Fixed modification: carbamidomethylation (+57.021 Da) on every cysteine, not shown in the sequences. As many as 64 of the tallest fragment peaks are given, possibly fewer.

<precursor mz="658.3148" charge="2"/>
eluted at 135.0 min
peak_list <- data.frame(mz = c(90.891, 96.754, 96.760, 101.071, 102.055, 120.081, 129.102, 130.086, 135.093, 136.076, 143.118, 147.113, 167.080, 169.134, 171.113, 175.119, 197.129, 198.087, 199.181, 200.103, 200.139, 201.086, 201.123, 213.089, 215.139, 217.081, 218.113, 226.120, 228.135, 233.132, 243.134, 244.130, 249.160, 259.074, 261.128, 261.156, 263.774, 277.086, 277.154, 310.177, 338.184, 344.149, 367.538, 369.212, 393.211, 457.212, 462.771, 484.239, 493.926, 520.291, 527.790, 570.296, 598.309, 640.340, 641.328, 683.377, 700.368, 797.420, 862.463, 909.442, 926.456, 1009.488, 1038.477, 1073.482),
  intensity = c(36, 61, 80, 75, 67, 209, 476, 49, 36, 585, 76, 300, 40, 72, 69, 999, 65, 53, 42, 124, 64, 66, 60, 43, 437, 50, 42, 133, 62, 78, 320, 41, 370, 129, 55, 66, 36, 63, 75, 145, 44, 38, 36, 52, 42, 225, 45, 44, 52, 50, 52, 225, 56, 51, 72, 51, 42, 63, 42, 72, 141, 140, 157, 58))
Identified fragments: 147.113 y_1, 310.177 y_2, 457.212 y_3, 570.296 y_4, 683.377 y_5, 797.420 y_6, 926.456 y_7, 243.134 b_2, 129.102 y_1-H2O, 130.086 y_1-NH3, 393.211 y_3-CH4SO, 862.463 y_7-CH4SO, 909.442 y_7-NH3, 215.139 a_2, 102.055 Imm-E, 136.076 Imm-Y
Proposed peptide: IEM(ox)ENIIM(ox)YK (0.99)
Modified residues: oxidation on M3 and oxidation on M8
Molecular formula: C57H94N12O19S2
Theoretical neutral mass: 1314.6200 Da
Source protein: Protein disulfide-isomerase (TRIADDRAFT_52862, B3RMN2)
Precursor neutral mass: 1314.615 Da
Order taken from the database: I1-E2

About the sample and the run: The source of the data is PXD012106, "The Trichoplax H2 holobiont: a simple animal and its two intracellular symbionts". The material is from Trichoplax sp. H2. Protease: trypsin. Which instrument and fragmentation? Q Exactive and HCD.